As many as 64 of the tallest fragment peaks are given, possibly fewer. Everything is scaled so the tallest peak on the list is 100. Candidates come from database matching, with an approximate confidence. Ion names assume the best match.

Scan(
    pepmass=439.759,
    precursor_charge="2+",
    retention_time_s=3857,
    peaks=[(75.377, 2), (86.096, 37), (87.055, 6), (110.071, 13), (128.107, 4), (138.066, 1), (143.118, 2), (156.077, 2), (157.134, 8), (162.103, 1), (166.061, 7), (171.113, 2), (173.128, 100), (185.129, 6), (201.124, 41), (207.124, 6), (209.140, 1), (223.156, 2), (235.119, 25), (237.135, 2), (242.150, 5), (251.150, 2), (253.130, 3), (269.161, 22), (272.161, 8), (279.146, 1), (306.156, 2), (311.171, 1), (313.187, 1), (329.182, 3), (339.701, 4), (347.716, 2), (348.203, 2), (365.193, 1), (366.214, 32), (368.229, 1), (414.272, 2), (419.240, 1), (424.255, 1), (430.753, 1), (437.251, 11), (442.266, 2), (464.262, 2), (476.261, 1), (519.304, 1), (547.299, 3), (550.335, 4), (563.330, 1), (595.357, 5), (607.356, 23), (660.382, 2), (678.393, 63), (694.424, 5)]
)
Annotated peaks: 269.16 -> y2, 366.21 -> y3, 437.25 -> y4, 550.34 -> y5, 607.36 -> y6, 678.39 -> y7, 339.70 -> y7(2+), 201.12 -> b2, 272.16 -> b3, 329.18 -> b4, 442.27 -> b5, 251.15 -> y2-H2O, 348.20 -> y3-H2O, 419.24 -> y4-H2O, 311.17 -> b4-H2O, 424.26 -> b5-H2O, 173.13 -> a2, 414.27 -> a5, 430.75 -> precursor-H2O(2+), 143.12 -> int GL-CO, 157.13 -> int LA-CO, 171.11 -> int GL, 185.13 -> int LA, 207.12 -> int PH-CO, 235.12 -> int PH, 242.15 -> int LAG, 306.16 -> int APH, 313.19 -> int AGLA, 86.10 -> imm L/I, 110.07 -> imm H
Best hit: SLAGLAPHI
Estimated probability: 0.99
Alternatives: none
Modified residues: none
Chemical formula: C40H67N11O11
Share of listed intensity explained: 88%
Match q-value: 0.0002
Precursor neutral mass: 877.503 Da
Stretches of unproven order: S1-L2, H8-I9

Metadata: Organism of origin: Homo sapiens. Sample details: run type: fraction series; strain: SK-N-MC expressing HLA-A*02:01; material: cells; health: Ewing sarcoma; treatment: interferon gamma; dose: 100 IU/mL; time: 24 h; extract: HLA class I peptides (bb7.2 immunoprecipitation); fraction: 2. Keep in mind that nobody digested this sample with a protease before measuring it. The measurements used Orbitrap Fusion as the mass spectrometer and HCD for fragmentation.